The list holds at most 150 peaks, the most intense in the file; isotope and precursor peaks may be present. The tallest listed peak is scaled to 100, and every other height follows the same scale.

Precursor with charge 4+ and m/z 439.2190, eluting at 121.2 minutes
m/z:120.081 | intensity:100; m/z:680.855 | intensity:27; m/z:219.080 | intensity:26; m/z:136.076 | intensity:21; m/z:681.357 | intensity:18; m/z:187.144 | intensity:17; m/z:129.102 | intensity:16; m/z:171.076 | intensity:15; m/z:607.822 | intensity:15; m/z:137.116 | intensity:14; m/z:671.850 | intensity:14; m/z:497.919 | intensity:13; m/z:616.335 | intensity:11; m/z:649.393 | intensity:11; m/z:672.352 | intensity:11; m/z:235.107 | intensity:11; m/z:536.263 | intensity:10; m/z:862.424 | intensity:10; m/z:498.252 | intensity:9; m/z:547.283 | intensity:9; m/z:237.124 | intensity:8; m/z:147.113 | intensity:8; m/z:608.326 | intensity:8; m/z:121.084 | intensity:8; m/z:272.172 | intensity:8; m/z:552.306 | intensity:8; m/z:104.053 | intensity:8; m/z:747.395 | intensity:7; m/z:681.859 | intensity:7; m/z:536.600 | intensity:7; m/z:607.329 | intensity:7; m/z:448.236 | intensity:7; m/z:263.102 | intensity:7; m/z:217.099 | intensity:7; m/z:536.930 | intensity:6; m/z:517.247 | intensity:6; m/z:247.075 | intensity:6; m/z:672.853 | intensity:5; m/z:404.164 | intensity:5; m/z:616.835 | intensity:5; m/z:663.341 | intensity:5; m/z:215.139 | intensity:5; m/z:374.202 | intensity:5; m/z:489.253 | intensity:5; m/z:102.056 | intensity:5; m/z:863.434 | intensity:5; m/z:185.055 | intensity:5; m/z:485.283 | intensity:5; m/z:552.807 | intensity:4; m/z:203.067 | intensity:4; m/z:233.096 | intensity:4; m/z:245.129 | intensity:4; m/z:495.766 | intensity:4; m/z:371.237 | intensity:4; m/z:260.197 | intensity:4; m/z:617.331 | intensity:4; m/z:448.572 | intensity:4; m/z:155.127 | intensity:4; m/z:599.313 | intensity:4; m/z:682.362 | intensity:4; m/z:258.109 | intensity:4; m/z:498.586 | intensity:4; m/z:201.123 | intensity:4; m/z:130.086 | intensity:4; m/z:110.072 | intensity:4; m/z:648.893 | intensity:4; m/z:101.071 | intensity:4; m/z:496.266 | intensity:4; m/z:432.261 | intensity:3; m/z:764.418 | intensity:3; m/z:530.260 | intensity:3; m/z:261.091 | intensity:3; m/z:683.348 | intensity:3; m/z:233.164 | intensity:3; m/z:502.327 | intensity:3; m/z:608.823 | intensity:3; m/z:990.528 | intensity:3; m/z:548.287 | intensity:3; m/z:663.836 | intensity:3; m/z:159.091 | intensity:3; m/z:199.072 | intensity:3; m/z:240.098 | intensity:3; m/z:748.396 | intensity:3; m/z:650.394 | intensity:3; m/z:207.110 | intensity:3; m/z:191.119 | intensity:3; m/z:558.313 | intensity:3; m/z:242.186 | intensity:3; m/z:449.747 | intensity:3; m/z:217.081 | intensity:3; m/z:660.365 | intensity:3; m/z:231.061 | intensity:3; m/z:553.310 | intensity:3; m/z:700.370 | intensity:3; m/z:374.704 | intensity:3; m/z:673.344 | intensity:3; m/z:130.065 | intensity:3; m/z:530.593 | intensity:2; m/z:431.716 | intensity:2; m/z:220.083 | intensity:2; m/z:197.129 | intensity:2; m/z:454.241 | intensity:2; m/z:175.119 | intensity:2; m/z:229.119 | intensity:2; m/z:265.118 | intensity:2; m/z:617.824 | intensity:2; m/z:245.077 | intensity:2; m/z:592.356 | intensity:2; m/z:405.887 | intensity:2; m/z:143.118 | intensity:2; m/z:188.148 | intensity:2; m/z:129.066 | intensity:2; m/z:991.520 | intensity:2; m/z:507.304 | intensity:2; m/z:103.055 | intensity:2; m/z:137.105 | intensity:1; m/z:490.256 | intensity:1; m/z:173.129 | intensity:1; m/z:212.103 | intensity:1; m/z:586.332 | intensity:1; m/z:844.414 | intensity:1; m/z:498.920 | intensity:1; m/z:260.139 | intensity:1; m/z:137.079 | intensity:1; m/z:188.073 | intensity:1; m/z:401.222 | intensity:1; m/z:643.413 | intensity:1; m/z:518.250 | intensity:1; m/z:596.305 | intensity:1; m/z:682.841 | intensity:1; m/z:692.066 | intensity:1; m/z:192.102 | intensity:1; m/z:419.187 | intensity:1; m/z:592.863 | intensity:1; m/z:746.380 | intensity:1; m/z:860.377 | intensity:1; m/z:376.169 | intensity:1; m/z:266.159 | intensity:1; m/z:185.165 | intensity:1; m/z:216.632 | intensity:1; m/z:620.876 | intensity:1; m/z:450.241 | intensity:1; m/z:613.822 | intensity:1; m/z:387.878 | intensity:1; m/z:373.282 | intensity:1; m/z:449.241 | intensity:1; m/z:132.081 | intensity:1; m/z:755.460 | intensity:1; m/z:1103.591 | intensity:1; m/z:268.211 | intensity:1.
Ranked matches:
- FDMEQLKDSIDREK (firm)
Modifications: none | Chemical formula: C74H120N20O27S | Monoisotopic mass: 1752.8352 Da | Organism: Homo sapiens | Neutral mass: 1752.847 Da | Residues whose order the peaks leave open: R12-E13
Peak annotations:
| m/z | ion |
|---|---|
| 147.11 | y1 |
| 432.26 | y3 |
| 216.63 | y3(2+) |
| 547.28 | y4 |
| 660.37 | y5 |
| 747.40 | y6 |
| 374.20 | y6(2+) |
| 862.42 | y7 |
| 431.72 | y7(2+) |
| 990.53 | y8 |
| 495.77 | y8(2+) |
| 552.31 | y9(2+) |
| 616.34 | y10(2+) |
| 680.86 | y11(2+) |
| 454.24 | y11(3+) |
| 746.38 | y12(2+) |
| 497.92 | y12(3+) |
| 536.26 | y13(3+) |
| 263.10 | b2 |
| 129.10 | y1-18 |
| 130.09 | y1-17 |
| 130.07 | y2-17(2+) |
| 530.26 | y4-17 |
| 844.41 | y7-18 |
| 607.33 | y10-18(2+) |
| 607.82 | y10-17(2+) |
| 671.85 | y11-18(2+) |
| 235.11 | a2 |
| 173.13 | int SI-28 |
| 185.06 | int DS-18 |
| 201.12 | int SI |
| 203.07 | int DS |
| 219.08 | int DM-28 |
| 229.12 | int ID |
| 233.10 | int ME-28 |
| 240.10 | int EQ-18 |
| 242.19 | int LK |
| 247.08 | int DM |
| 258.11 | int EQ |
| 261.09 | int ME |
| 101.07 | imm. Q |
| 102.06 | imm. E |
| 104.05 | imm. M |
| 120.08 | imm. F |
| 121.08 | imm. F isotope |
| 220.08 | int DM-28 isotope |
| 374.70 | y6(2+) isotope |
| 496.27 | y8(2+) isotope |
| 498.25 | y12(3+) isotope |
| 498.59 | y12(3+) 2nd isotope |
| 498.92 | y12(3+) 3rd isotope |
| 536.60 | y13(3+) isotope |
| 536.93 | y13(3+) 2nd isotope |
| 548.29 | y4 isotope |
| 552.81 | y9(2+) isotope |
| 553.31 | y9(2+) 2nd isotope |
| 608.33 | y10-17(2+) isotope |
| 608.82 | y10-17(2+) 2nd isotope |
| 616.84 | y10(2+) isotope |
| 617.33 | y10(2+) 2nd isotope |
| 672.35 | y11-18(2+) isotope |
| 672.85 | y11-18(2+) 2nd isotope |
| 681.36 | y11(2+) isotope |
| 681.86 | y11(2+) 2nd isotope |
| 682.36 | y11(2+) 3rd isotope |
| 748.40 | y6 isotope |
| 863.43 | y7 isotope |

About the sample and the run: This one is from Homo sapiens. Experimental condition: material: FFPE prostate tissue; extract: whole cell protein extract; method: super-SILAC spike-in, SAX fractionation, Q Exactive. The protease here was trypsin. Fragmentation used: HCD.